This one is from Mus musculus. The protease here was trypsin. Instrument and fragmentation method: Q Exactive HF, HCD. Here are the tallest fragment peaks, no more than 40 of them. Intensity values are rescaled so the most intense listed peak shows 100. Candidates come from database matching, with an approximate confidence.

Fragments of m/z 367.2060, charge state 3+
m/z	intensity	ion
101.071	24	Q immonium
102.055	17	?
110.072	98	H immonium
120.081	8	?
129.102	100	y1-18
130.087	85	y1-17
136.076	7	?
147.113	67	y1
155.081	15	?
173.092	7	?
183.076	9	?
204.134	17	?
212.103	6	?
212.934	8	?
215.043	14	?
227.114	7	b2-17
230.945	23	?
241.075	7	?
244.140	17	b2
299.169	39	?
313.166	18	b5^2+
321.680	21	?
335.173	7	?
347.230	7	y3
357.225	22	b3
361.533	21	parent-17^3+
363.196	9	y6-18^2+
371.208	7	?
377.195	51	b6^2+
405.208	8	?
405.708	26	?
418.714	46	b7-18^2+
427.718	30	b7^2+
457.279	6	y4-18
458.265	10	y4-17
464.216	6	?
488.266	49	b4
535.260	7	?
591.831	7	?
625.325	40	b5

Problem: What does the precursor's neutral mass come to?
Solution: Taking the proton mass 1.00728 off the m/z and then multiplying by 3 gives 1098.596 Da.

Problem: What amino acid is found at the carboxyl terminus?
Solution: Lysine, i.e. K.

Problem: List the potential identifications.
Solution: {"SRIMHQTVK": "99%"}

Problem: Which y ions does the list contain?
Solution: y1 and y3.

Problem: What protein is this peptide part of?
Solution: Hexokinase-1 (Hk1, P17710), residues 928 to 936.

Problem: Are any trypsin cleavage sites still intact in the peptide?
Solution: 1 skipped, after R2.

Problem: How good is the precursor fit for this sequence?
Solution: Since the calculated m/z is 367.2062, the error works out to -0.6 ppm.